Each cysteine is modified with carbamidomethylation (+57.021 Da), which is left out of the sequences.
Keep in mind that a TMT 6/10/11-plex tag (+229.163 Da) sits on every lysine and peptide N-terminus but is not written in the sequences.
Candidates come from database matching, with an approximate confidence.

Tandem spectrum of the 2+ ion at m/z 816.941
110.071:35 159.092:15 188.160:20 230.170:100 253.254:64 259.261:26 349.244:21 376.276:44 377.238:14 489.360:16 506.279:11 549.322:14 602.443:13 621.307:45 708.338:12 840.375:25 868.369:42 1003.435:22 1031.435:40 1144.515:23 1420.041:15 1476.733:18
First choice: FEDSCYLIK (0.99)
Formula: C69[13C]8H119N13[15N]2O21S | Source protein: C-type lectin domain-containing protein (MGAL_10B002274, A0A8B6H0Z3) | Location: 205-213 | Residues the ladder does not order: none
Assignments:
230.170	whole tag
349.244	a1
376.276	y1
377.238	b1
489.360	y2
506.279	b2
602.443	y3
621.307	b3
708.338	b4
840.375	a5
868.369	b5
1003.435	a6
1031.435	b6
1144.515	b7

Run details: The origin of the sample is Mytilus galloprovincialis. The digestion used trypsin. Measurements were performed with LTQ Orbitrap Elite as the instrument.